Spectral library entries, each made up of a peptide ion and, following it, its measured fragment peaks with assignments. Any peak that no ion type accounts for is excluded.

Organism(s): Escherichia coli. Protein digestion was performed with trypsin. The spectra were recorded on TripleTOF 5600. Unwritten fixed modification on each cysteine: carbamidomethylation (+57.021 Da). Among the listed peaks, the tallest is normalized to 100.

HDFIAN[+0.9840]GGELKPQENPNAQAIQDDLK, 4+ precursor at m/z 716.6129
253.089 34 b2
260.195 23 y2
411.200 13 internal PNAQ
472.207 23 internal IQDD
490.251 19 y4
513.254 30 b4
584.292 55 b5
601.297 25 y5-NH3
606.824 30 y11(2+)
618.308 43 y5
645.315 19 b18(3+)
681.315 16 b6-H2O
699.323 17 b6
802.432 52 y7
813.352 19 b8
913.458 15 y8-NH3
930.511 66 y8
1001.533 28 y9
1055.482 41 b10
1058.511 13 b20-NH3(2+)
1537.744 40 b14
1651.793 100 b15
Chance of being right: 98%